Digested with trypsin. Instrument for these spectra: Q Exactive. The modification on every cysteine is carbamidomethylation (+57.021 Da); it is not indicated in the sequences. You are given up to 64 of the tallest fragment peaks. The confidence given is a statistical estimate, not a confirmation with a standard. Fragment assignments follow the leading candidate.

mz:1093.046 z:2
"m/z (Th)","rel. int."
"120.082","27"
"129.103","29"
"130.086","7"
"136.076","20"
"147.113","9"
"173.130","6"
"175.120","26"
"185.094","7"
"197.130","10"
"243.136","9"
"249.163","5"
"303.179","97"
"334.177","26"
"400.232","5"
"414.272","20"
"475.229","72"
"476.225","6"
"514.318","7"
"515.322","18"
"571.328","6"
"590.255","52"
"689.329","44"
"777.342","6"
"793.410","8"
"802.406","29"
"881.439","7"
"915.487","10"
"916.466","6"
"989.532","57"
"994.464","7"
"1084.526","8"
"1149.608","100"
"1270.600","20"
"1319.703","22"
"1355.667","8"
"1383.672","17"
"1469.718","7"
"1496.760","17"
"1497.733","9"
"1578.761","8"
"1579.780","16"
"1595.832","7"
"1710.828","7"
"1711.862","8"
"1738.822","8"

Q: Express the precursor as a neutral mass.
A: 2184.077 Da = 2 × (m/z − 1.00728).

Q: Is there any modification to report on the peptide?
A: Yes. To be listed: deamidation on N16.

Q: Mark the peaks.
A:
* 175.120 = y1+ +R
* 303.179 = y2+ +Q
* 475.229 = y4+ +GD
* 590.255 = y5+ +N(+0.98)
* 689.329 = y6+ +V
* 802.406 = y7+ +I
* 915.487 = y8+ +L
* 1149.608 = y10+ +PH
* 1319.703 = y12+ +GL
* 1578.761 = y15+ +GSD
* 1738.822 = y16+ +C
* 334.177 = b3+ +YGL
* 1270.600 = b12+
* 1383.672 = b13+ +L
* 1496.760 = b14+ +I
* 1595.832 = b15+ +V
* 1710.828 = b16+ +N(+0.98)
* 1084.526 = parent-NH3++
* 136.076 = immonium Y

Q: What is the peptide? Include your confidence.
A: YGLLCGSDGLPHLIVN(+0.98)GDQR, probability 0.99

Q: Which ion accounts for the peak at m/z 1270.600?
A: For m/z 1270.600, the assignment is b12+: the first 12 residues (YGLLCGSDGLPH), charge 1+.

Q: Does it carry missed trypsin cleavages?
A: There are none.